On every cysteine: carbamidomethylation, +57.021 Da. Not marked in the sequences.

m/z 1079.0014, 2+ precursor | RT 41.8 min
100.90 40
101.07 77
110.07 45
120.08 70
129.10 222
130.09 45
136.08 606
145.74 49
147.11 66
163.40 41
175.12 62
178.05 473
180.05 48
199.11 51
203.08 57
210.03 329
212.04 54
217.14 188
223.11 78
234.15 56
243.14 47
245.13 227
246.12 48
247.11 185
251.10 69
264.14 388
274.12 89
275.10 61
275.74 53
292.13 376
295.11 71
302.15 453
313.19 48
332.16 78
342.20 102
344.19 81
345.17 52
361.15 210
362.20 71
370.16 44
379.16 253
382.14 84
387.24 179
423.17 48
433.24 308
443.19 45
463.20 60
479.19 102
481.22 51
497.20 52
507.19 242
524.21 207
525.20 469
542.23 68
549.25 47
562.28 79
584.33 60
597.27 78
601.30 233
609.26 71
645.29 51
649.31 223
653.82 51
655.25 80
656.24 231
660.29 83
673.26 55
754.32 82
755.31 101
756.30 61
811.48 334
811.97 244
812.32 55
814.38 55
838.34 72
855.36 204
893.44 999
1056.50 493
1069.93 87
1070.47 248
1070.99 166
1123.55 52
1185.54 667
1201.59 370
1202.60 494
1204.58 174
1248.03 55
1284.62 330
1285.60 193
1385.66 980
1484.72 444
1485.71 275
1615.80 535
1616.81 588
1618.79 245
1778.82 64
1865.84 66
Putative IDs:
1. QYSYMVTVEYPFSEAQSK | 99%
Intensity explained: 60%; Bond coverage: 15 of 17; Protein: von Willebrand factor (VWF, P04275); Protein positions: 1541-1558
Peak identities: 101.07 (a1), 120.08 (F immonium), 129.10 (y1-H2O), 130.09 (y1-NH3), 136.08 (Y immonium), 147.11 (y1), 223.11 (int. YS-CO), 234.15 (y2), 251.10 (int. YS), 264.14 (a2), 274.12 (b2-H2O), 275.10 (b2-NH3), 292.13 (b2), 295.11 (int. YM), 332.16 (int. MVT), 344.19 (y3-H2O), 345.17 (y3-NH3), 361.15 (b3-H2O), 362.20 (y3), 379.16 (b3), 382.14 (int. SYM), 433.24 (y4), 524.21 (b4-H2O), 525.20 (b4-NH3), 542.23 (b4), 562.28 (y5), 649.31 (y6), 655.25 (b5-H2O), 656.24 (b5-NH3), 673.26 (b5), 754.32 (b6-H2O), 755.31 (b6-NH3), 855.36 (b7-H2O), 893.44 (y8), 1056.50 (y9), 1070.47 (parent-NH3++), 1185.54 (y10), 1284.62 (y11), 1385.66 (y12), 1484.72 (y13), 1615.80 (y14), 1616.81 (y14 13C), 1778.82 (y15), 1865.84 (y16)

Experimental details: The sample was taken from Homo sapiens. Conditions of this sample: strain: HUVEC; material: endothelial cell lysate immunoprecipitate; treatment: VEGF; time: 60 min; extract: control IP (mouse IgG); method: nanoLC-MS/MS Q Exactive, label-free DDA. Fragmented by HCD.